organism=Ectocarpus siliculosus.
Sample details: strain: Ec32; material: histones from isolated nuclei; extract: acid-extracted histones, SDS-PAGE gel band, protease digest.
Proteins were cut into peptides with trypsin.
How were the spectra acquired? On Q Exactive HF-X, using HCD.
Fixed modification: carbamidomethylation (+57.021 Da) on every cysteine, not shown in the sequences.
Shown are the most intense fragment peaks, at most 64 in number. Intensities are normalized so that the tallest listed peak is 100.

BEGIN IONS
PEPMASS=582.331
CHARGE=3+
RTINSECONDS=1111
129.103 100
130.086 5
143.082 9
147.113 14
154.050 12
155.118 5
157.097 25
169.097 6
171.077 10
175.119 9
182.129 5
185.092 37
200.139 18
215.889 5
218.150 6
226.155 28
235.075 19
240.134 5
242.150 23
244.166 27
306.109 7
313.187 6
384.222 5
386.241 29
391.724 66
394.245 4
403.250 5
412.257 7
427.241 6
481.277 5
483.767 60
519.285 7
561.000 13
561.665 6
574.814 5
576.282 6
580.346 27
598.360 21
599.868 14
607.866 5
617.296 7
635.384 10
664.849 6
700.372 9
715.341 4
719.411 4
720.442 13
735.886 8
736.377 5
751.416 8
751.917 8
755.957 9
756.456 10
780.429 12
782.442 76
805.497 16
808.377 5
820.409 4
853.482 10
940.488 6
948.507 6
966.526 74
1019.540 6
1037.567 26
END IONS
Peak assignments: y1 at 147.11; y2 at 244.17; y4 at 412.26; y5++ at 242.15; y6 at 580.35; y8 at 805.50; y8++ at 403.25; y12++ at 599.87; y14++ at 720.44; y15++ at 755.96; b2 at 235.08; b3 at 306.11; b7 at 715.34; b9 at 940.49; b10++ at 519.29; b15++ at 751.42; y1-H2O at 129.10; y1-NH3 at 130.09; y2-H2O at 226.16; y4-H2O at 394.25; b2-CH4SO at 171.08; b10-H2O at 1019.54; b11-NH3++ at 574.81; p-CH4SO+++ at 561.00; internal APA at 240.13; internal AP(ox)K at 313.19; internal P(ox)KPAPK at 635.38; b15++ 13C at 751.92; y15++ 13C at 756.46
Proposed sequence: SM(ox)AP(ox)KPAPKPKPAPAPK [0.45]; SM(ox)APKP(ox)APKPKPAPAPK [0.25]; anything else [0.30]